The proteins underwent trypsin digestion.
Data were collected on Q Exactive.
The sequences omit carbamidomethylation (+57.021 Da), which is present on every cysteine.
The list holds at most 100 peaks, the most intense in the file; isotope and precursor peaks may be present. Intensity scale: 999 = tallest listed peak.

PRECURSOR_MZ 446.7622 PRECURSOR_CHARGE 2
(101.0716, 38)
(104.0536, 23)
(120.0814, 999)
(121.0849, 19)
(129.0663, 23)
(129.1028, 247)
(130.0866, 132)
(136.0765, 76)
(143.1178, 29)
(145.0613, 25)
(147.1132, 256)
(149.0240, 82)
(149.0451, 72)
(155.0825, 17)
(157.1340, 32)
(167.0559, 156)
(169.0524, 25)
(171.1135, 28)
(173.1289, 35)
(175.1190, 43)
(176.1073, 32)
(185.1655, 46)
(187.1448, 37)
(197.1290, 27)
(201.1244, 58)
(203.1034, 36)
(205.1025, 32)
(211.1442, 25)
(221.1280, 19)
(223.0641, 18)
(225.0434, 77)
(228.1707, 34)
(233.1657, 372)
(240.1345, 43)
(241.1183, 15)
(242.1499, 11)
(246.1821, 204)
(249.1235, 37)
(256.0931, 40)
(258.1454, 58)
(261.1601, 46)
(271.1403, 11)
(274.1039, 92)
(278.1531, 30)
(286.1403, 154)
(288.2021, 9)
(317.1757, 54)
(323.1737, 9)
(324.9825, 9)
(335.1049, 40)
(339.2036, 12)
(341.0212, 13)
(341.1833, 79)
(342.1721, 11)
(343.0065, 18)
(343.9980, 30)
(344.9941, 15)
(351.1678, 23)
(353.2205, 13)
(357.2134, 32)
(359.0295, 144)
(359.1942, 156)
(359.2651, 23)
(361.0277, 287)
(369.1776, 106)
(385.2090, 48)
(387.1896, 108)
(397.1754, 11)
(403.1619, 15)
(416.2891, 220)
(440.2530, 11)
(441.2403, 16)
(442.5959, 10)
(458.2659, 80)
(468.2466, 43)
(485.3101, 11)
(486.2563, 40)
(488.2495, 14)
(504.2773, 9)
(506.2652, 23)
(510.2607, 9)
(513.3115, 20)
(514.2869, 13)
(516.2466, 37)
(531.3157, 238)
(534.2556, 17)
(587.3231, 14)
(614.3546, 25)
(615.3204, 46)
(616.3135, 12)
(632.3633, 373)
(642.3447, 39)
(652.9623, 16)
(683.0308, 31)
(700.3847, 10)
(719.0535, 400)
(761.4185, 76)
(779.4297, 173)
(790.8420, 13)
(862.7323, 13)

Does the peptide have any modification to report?
Reportable modification: yes; deamidation on N4.

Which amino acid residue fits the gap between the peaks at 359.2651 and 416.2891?
A residue mass of 57.0215, that of glycine (G), matches the observed gap of 57.0240.

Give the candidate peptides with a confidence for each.
IFTN[Deamidated]GLVK (99%)

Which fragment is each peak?
147.1132 [y1], 246.1821 [y2], 359.2651 [y3], 416.2891 [y4], 531.3157 [y5], 632.3633 [y6], 779.4297 [y7], 261.1601 [b2], 534.2556 [b5], 129.1028 [y1-H2O], 130.0866 [y1-NH3], 228.1707 [y2-H2O], 514.2869 [y5-NH3], 614.3546 [y6-H2O], 761.4185 [y7-H2O], 516.2466 [b5-H2O], 233.1657 [a2], 506.2652 [a5], 143.1178 [int GL-CO], 171.1135 [int GL], 221.1280 [int FT-CO], 249.1235 [int FT], 256.0931 [int TN[Deamidated]G-H2O], 274.1039 [int TN[Deamidated]G], 286.1403 [int N[Deamidated]GL], 385.2090 [int N[Deamidated]GLV], 387.1896 [int TN[Deamidated]GL], 120.0814 [Imm-F], 121.0849 [Imm-F M+1]

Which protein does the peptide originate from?
Ion-translocating oxidoreductase complex subunit E (rnfE, A0AA87NNU9, Treponema medium), residues 7 to 14.